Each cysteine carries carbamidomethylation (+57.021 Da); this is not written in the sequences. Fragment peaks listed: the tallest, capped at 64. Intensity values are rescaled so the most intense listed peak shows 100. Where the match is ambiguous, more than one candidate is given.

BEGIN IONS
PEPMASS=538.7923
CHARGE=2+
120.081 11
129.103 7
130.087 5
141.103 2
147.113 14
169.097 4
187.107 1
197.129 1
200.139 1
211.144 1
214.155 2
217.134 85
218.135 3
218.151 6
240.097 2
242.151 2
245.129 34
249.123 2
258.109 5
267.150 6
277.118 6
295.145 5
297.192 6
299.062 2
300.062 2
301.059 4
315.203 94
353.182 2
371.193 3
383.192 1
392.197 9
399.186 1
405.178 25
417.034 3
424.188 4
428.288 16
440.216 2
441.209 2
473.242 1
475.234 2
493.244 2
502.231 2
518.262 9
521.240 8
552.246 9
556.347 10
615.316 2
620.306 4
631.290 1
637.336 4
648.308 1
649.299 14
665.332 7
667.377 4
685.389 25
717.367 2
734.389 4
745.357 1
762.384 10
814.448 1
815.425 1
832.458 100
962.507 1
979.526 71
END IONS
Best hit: PFFEQLPAK
Probability correct: 0.99
Other candidates: none
Mods: none
Molecular formula: C53H77N11O13
Calculated mass: 1075.5702 Da
Precursor error: -0.2 ppm
Explained intensity: 93%
Cleavage: one end was not made by the enzyme
Stretches of unproven order: none
Peak labels: 120.081 immonium F | 129.103 y1-H2O+ | 130.087 y1-NH3+ | 141.103 internal-PA-CO | 147.113 y1+ | 169.097 internal-PA | 200.139 y2-H2O+ | 211.144 internal-LP | 214.155 internal-QL-CO | 217.134 a2+ | 218.135 a2+ 13C | 218.151 y2+ | 240.097 internal-EQ-H2O | 242.151 internal-QL | 245.129 b2+ | 249.123 internal-FE-CO | 258.109 internal-EQ | 267.150 internal-FF-CO | 277.118 internal-FE | 295.145 internal-FF | 297.192 y3-H2O+ | 315.203 y3+ | 353.182 internal-EQL-H2O | 371.193 internal-EQL | 392.197 b3+ | 405.178 internal-FEQ | 424.188 internal-FFE | 428.288 y4+ | 493.244 a4+ | 518.262 internal-FEQL | 521.240 b4+ | 552.246 internal-FFEQ | 556.347 y5+ | 631.290 b5-H2O+ | 649.299 b5+ | 667.377 y6-H2O+ | 685.389 y6+ | 734.389 a6+ | 745.357 b6-NH3+ | 762.384 b6+ | 814.448 y7-H2O+ | 815.425 y7-NH3+ | 832.458 y7+ | 962.507 y8-NH3+ | 979.526 y8+

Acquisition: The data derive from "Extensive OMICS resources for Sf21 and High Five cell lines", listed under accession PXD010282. The study covers Spodoptera frugiperda and Trichoplusia ni. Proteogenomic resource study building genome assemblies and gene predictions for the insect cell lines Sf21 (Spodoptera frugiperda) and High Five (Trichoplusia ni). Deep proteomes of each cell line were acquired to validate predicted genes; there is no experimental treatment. Sample conditions: strain: High Five; material: cells; extract: tryptic peptides, high pH reversed-phase prefractionated; method: MaxQuant Andromeda peak list, HCD FTMS. Proteins were digested with trypsin. Charge deconvolution was applied to those fragments whose charge was readable.